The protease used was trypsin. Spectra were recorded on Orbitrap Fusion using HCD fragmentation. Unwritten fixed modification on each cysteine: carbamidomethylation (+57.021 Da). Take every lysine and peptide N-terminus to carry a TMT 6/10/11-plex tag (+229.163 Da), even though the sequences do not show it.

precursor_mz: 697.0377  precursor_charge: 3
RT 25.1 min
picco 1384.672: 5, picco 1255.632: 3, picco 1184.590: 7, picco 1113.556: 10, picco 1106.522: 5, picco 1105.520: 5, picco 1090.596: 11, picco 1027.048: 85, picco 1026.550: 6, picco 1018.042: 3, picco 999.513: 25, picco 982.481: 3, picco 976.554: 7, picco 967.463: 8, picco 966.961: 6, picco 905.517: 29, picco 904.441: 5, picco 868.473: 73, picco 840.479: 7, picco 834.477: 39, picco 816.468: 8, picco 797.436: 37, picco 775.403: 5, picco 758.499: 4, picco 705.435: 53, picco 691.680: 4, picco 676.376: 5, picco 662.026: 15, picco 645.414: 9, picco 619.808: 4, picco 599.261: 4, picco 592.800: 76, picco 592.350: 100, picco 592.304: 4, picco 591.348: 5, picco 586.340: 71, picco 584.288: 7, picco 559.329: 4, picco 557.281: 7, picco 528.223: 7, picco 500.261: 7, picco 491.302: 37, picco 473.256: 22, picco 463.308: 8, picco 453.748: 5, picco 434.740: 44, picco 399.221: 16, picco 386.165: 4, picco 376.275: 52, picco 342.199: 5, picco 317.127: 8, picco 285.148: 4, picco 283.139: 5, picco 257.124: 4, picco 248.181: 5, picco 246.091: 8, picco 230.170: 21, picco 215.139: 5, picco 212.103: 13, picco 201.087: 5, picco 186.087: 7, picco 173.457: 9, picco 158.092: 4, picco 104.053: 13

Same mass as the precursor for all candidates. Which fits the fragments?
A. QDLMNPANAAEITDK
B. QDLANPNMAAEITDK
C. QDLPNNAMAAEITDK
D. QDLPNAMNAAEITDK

Answer D: QDLPNAMNAAEITDK. b and y ions matched in the spectrum: 15 for A, 14 for B, 14 for C and 17 for D.

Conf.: confident
Marked peaks: {"104.053": "Imm-M", "158.092": "int. NA-CO", "186.087": "int. NA", "201.087": "int. AE", "212.103": "int. PN", "215.139": "int. IT", "230.170": "tag ion", "246.091": "int. MN", "257.124": "int. NAA", "283.139": "int. PNA", "317.127": "int. NAM", "376.275": "y1", "386.165": "int. NAAE", "473.256": "b2", "491.302": "y2", "528.223": "int. PNAMN", "586.340": "b3", "592.350": "y3", "599.261": "int. PNAMNA", "705.435": "y4", "797.436": "b5", "816.468": "y5-H2O", "834.477": "y5", "840.479": "a6", "868.473": "b6", "905.517": "y6", "976.554": "y7", "982.481": "b7-NH3", "999.513": "b7", "1090.596": "y8", "1113.556": "b8", "1184.590": "b9", "1255.632": "b10", "1384.672": "b11"}